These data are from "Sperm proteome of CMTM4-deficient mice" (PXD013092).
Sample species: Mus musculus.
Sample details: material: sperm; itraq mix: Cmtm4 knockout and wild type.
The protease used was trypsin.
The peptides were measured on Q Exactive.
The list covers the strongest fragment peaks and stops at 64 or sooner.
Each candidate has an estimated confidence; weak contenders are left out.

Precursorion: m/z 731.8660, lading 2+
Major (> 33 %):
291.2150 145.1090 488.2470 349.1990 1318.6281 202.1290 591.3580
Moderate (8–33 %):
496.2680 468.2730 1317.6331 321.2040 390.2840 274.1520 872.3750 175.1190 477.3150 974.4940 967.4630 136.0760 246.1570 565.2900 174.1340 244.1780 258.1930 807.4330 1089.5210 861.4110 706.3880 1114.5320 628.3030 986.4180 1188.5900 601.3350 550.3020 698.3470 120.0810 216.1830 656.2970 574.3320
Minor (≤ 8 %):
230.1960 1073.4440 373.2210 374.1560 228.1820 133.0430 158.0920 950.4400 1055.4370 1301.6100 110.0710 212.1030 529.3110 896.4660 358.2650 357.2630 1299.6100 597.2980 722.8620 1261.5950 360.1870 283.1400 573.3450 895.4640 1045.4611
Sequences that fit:
1. [iTRAQ4plex]-GFFC[Carbamidomethyl]TDNSVK[iTRAQ4plex]	confident
Modified residues: an iTRAQ 4-plex tag on the N-terminus, carbamidomethylation on C4 and an iTRAQ 4-plex tag on K10
Precursor error: +0.6 ppm
Matched intensity: 57%
Bond coverage: 9 of 9
From protein: Isoform 2 of Phospholipid phosphatase 1 (Plpp1, Q61469-2)
Neutral mass: 1461.717 Da
What each peak is: 120.0810 -> F immonium | 133.0430 -> C(cam) immonium | 145.1090 -> tag ion | 174.1340 -> a1 | 202.1290 -> b1 | 291.2150 -> y1 | 321.2040 -> a2 | 349.1990 -> b2 | 390.2840 -> y2 | 468.2730 -> a3 | 477.3150 -> y3 | 496.2680 -> b3 | 573.3450 -> y4-H2O | 574.3320 -> y4-NH3 | 591.3580 -> y4 | 628.3030 -> a4 | 656.2970 -> b4 | 706.3880 -> y5 | 722.8620 -> prec-H2O^2+ | 807.4330 -> y6 | 872.3750 -> b6 | 950.4400 -> y7-NH3 | 967.4630 -> y7 | 986.4180 -> b7 | 1055.4370 -> b8-H2O | 1073.4440 -> b8 | 1114.5320 -> y8 | 1261.5950 -> y9